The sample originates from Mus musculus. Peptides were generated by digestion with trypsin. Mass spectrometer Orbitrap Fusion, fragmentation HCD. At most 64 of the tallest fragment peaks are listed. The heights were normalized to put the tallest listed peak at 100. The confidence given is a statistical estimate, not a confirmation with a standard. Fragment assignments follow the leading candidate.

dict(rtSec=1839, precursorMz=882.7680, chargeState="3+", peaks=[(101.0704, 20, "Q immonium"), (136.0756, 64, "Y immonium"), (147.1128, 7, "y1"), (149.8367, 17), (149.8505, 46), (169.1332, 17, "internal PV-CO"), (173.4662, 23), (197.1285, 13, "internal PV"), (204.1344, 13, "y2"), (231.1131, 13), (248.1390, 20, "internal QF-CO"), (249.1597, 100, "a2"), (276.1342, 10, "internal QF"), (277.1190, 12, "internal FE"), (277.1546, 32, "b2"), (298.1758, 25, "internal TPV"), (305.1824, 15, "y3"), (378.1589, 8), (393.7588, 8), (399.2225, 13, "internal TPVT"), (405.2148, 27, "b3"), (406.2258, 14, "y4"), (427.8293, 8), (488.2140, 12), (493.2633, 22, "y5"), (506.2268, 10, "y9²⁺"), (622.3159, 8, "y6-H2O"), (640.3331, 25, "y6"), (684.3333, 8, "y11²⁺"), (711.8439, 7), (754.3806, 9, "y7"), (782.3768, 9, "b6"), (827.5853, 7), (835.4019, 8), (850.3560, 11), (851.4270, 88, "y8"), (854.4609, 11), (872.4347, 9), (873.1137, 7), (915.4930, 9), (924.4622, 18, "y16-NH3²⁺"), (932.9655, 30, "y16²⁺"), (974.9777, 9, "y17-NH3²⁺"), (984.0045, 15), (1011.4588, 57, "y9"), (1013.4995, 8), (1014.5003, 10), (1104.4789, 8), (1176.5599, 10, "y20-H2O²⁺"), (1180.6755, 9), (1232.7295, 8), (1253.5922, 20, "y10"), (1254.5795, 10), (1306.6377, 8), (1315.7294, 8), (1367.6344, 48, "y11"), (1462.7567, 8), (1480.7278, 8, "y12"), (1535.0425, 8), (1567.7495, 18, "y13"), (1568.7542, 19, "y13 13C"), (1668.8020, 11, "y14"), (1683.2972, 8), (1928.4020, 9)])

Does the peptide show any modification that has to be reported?
Yes, as follows: a diglycine remnant of ubiquitin on K13 and carbamidomethylation on C14.

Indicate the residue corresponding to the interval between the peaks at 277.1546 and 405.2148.
The step is 128.0602; glutamine (Q) has residue mass 128.0586 and matches it.

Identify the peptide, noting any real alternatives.
YIQFETPVTSINK(+114.04)C(+57.02)PNFSTTGK (high, 99%)

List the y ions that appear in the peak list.
y1, y2, y3, y4, y5, y6, y7, y8, y9, y10, y11, y12, y13, y14 and y16.